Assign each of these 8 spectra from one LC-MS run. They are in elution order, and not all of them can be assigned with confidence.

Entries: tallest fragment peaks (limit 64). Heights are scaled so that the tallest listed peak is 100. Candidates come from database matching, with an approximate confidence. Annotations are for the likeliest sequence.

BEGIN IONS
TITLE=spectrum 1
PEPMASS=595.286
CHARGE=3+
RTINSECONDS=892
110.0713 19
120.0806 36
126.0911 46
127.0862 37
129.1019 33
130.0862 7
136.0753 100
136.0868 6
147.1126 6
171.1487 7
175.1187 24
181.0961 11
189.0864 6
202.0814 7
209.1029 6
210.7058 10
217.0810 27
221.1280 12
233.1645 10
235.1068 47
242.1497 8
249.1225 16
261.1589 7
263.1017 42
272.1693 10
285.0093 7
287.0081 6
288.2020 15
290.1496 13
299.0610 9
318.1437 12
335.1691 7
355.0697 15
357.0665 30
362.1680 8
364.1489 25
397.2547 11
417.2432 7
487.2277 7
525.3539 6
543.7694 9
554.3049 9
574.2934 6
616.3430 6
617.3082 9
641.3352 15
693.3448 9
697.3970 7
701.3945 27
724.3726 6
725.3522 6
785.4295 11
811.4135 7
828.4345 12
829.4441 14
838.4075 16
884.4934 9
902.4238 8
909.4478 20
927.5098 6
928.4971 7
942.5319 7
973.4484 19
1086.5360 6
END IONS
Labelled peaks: y1 (175.1187), y2 (288.2020), y3 (417.2432), y4 (554.3049), y5 (641.3352), y7 (902.4238), y8 (973.4484), y8 2+ (487.2277), y9 (1086.5360), y9 2+ (543.7694), y10 2+ (617.3082), y12 2+ (725.3522), y6-CH4SO (724.3726), y8-CH4SO (909.4478), y12-CH4SO 2+ (693.3448), internal-SEF (364.1489), H immonium (110.0713), F immonium (120.0806), K(ac)-NH3 immonium (126.0911), Y immonium (136.0753)
Possible identities:
1) YK[Acetyl]SEFLANM[Oxidation]SHELR via the M+1 peak	99%

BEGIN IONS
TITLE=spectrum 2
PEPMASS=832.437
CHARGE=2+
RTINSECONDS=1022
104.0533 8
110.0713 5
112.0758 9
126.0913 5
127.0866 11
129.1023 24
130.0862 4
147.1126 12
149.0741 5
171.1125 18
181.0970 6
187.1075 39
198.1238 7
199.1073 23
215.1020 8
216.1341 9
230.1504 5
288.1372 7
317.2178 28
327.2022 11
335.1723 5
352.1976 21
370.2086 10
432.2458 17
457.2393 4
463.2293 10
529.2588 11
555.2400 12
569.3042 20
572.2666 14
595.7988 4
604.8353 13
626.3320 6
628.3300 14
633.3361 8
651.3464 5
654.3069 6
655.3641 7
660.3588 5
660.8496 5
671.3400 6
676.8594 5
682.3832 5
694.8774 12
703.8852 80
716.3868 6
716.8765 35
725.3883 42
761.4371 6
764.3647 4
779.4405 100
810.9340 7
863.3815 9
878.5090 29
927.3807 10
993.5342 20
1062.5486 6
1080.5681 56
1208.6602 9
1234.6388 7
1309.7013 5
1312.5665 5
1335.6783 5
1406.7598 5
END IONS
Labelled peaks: -
Possible identities: no peptide assigned

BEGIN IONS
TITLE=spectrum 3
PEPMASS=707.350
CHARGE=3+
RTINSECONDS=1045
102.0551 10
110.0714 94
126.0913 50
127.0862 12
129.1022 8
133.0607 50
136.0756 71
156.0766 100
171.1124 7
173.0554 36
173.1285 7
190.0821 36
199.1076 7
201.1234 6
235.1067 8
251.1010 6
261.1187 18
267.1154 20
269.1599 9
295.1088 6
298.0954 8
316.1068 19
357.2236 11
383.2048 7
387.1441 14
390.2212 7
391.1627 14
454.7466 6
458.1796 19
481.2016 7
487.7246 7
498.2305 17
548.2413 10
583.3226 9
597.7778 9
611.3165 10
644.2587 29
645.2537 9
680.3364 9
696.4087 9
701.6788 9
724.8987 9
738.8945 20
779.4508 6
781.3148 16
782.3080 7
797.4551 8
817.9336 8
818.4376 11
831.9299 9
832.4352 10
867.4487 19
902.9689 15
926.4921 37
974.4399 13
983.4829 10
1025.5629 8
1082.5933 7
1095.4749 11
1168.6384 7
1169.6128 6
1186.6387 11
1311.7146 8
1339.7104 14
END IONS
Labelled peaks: y1 (156.0766), y2 (316.1068), y3 (387.1441), y4 (458.1796), y5 (644.2587), y6 (781.3148), y6 2+ (391.1627), y9 (1095.4749), y9 2+ (548.2413), y10 2+ (597.7778), b2 (201.1234), b3 (357.2236), b5 (583.3226), b6 (696.4087), b7 (797.4551), b8 (926.4921), b9 (1025.5629), b10 (1082.5933), b11 (1169.6128), b12 (1339.7104), b13 2+ (738.8945), b14 2+ (831.9299), b15 2+ (867.4487), b16 2+ (902.9689), y2-H2O (298.0954), b7-H2O 2+ (390.2212), b8-H2O 2+ (454.7466), a2 (173.1285), precursor-NH3 3+ (701.6788), internal-RPE (383.2048), E immonium (102.0551), H immonium (110.0714), K(ac)-NH3 immonium (126.0913), b14 2+ isotope (832.4352)
Possible identities:
1) TVRPELTEVGSK[Acetyl]HWAAC[Carbamidomethyl]H	99%

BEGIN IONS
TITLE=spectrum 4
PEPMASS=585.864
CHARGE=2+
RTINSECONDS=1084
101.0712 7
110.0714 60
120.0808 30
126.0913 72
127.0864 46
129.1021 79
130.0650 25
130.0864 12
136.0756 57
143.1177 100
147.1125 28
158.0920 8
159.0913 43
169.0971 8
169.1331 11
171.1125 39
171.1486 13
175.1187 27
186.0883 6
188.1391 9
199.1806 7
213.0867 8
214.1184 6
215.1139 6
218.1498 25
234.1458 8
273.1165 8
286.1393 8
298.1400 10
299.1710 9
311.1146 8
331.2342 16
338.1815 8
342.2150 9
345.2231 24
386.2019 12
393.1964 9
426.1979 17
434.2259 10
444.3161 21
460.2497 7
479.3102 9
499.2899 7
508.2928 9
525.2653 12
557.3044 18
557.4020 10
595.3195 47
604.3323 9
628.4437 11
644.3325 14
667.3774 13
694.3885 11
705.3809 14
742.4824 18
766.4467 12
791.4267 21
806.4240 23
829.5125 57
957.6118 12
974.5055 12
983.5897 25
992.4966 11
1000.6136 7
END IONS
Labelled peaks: y1 (147.1125), y2 (218.1498), y3 (331.2342), y4 (444.3161), y5 (557.4020), y6 (628.4437), y7 (742.4824), y8 (829.5125), y9 (1000.6136), b2 (171.1125), b3 (342.2150), y1-H2O (129.1021), y1-NH3 (130.0864), y9-NH3 (983.5897), a2 (143.1177), internal-NAI (299.1710), internal-SNAI (386.2019)
Possible identities:
1) AVK[Carbamyl]SNAILLAK	90%

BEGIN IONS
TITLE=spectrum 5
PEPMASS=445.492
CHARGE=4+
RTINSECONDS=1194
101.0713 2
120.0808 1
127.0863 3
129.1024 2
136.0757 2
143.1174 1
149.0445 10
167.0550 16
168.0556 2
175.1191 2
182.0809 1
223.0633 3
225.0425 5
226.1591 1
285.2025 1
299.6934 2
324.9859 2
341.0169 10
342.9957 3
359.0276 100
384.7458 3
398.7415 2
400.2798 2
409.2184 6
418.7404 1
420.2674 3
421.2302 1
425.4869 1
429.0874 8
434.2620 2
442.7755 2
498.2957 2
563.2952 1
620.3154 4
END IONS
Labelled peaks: y1 (175.1191), y3 (409.2184), b2 (285.2025), b7 2+ (398.7415), b8 2+ (434.2620), b9 2+ (498.2957), b10-NH3 2+ (563.2952), Q immonium (101.0713), F immonium (120.0808), K(ac) immonium (143.1174)
Possible identities:
1) RKPPFGIAQM[Oxidation]GK[Acetyl]SFR via the M+1 peak	35%

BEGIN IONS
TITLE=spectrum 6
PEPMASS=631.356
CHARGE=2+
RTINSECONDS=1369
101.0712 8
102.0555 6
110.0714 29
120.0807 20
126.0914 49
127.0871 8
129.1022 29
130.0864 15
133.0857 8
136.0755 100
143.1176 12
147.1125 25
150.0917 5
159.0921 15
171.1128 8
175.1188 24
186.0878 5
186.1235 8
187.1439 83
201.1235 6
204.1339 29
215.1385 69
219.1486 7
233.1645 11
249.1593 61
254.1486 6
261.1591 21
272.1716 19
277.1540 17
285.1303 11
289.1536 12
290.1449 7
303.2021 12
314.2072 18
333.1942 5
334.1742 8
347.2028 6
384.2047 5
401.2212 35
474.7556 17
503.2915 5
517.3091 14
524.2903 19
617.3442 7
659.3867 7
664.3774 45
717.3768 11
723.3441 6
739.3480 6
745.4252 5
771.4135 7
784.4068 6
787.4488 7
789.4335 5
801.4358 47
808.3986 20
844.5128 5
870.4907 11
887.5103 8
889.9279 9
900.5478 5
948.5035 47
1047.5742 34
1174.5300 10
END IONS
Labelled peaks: y1 (175.1188), y3 (347.2028), y4 (517.3091), y5 (664.3774), y6 (801.4358), y6 2+ (401.2212), y7 (948.5035), y7 2+ (474.7556), y8 (1047.5742), y8 2+ (524.2903), b2 (215.1385), b3 (314.2072), y6-NH3 (784.4068), a2 (187.1439), internal-VFH (384.2047), H immonium (110.0714), F immonium (120.0807), K(ac)-NH3 immonium (126.0914), K(ac) immonium (143.1176)
Possible identities:
1) TIVFHFK[Acetyl]TAR	99%

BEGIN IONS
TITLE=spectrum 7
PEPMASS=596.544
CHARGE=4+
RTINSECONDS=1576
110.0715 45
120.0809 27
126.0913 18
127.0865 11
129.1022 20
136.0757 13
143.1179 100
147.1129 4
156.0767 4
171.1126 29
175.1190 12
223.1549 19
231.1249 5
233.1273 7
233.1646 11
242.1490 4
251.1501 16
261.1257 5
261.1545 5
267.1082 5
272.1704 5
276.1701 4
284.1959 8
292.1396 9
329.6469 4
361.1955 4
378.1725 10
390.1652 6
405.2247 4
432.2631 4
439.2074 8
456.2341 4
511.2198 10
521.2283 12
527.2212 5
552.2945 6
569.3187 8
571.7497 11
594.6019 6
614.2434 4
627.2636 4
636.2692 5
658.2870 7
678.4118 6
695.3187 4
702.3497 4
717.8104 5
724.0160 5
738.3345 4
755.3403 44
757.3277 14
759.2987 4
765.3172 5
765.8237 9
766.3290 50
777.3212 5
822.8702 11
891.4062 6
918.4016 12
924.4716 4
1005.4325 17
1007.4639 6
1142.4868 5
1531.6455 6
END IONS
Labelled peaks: y1 (175.1190), y2 (361.1955), y3 (521.2283), y4 (658.2870), y4 2+ (329.6469), y5 (755.3403), y5 2+ (378.1725), y6 (918.4016), y7 (1005.4325), y8 (1142.4868), y8 2+ (571.7497), y9 2+ (636.2692), y11 (1531.6455), y11 2+ (766.3290), y11 3+ (511.2198), y12 2+ (822.8702), y13 2+ (891.4062), y13 3+ (594.6019), b2 (171.1126), b3 (284.1959), y9-H2O 2+ (627.2636), y11-H2O 2+ (757.3277), a2 (143.1179), internal-HI-CO (223.1549), internal-HI (251.1501), internal-EH (267.1082), internal-PYE (390.1652), internal-PYEH (527.2212), internal-PYEHSY (777.3212), H immonium (110.0715), F immonium (120.0809), K(ac)-NH3 immonium (126.0913), Y immonium (136.0757)
Possible identities:
1) GLLFK[Acetyl]HIPYEHSYPHC[Carbamidomethyl]WR via the M+1 peak	99%

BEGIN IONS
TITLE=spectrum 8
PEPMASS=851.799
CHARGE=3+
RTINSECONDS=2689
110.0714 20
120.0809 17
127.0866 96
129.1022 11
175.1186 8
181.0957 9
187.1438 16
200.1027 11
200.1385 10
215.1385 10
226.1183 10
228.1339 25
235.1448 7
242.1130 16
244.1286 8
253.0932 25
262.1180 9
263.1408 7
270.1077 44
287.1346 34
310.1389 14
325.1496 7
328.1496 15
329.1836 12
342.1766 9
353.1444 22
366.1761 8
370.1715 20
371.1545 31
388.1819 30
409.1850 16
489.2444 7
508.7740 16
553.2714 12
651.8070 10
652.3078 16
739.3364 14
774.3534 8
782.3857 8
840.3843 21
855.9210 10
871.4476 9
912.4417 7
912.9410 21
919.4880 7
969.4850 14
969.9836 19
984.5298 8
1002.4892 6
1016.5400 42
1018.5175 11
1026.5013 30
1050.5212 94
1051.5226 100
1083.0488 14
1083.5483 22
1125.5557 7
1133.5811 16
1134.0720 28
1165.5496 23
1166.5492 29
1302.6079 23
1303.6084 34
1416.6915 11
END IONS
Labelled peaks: y8 (919.4880), y9 (1016.5400), y9 2+ (508.7740), b8 (871.4476), b9 (984.5298), y1-H2O (129.1022)
Possible identities:
1) VLAK[Carbamyl]TADELLPTEIPPNVYEGLK	40%

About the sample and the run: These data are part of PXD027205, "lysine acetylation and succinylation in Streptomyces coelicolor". Species: Streptomyces coelicolor. The study maps lysine acetylation and succinylation in Streptomyces coelicolor and tests how deleting the sirtuin-type deacylases CobB1 and CobB2 changes them. Wild type was profiled for the acetylome, and wild type, ∆SccobB1 and ∆SccobB2 were quantified in three biological replicates after antibody enrichment of acetylated or succinylated peptides. Sample conditions: strain: M145; material: mycelium cells; medium: TSB with 50 mM glucose; time: log phase, 2 days. Proteolytic enzyme: trypsin. The instrument in this experiment was Q Exactive HF-X; ions were fragmented by HCD.